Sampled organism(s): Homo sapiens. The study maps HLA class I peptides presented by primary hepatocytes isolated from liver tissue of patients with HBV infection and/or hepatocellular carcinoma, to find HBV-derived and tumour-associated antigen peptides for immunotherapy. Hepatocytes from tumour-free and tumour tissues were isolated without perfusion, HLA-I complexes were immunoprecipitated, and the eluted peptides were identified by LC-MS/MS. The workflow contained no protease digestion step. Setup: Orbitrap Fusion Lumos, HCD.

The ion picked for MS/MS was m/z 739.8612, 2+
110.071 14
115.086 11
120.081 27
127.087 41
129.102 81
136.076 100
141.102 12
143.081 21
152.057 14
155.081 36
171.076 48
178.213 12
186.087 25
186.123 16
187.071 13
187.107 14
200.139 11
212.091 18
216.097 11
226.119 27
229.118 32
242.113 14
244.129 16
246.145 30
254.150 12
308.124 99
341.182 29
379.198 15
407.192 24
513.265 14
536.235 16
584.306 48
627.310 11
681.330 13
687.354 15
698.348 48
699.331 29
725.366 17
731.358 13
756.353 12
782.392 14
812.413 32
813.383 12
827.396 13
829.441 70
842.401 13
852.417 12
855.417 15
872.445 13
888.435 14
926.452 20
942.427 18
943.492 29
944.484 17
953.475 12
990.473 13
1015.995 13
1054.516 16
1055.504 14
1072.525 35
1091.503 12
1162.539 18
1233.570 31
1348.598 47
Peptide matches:
1. SGYVENPDKTAANI - 0.99
Elemental formula: C63H99N17O24; Error: +2.0 ppm; Cleavages seen: 7 of 13; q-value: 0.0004; Neutral mass: 1477.708 Da; Order not fixed by the main ion series: S1-Y3, P7-T10, N13-I14
Peak identities: 136.076 = imm. Y, 308.124 = b3+, 829.441 = y8+, 584.306 = int(PDKTAA), 1072.525 = y10+, 812.413 = y8-NH3+, 229.118 = y2-NH3+, 1233.570 = b12+, 246.145 = y2+, 341.182 = int(PDK), 943.492 = y9+, 226.119 = int(TAA-H2O), 407.192 = b4+, 926.452 = y9-NH3+, 1162.539 = b11+, 536.235 = b5+, 1054.516 = y10-H2O+, 244.129 = int(TAA), 379.198 = a4+, 1055.504 = y10-NH3+, 513.265 = int(PDKTA), 1091.503 = b10+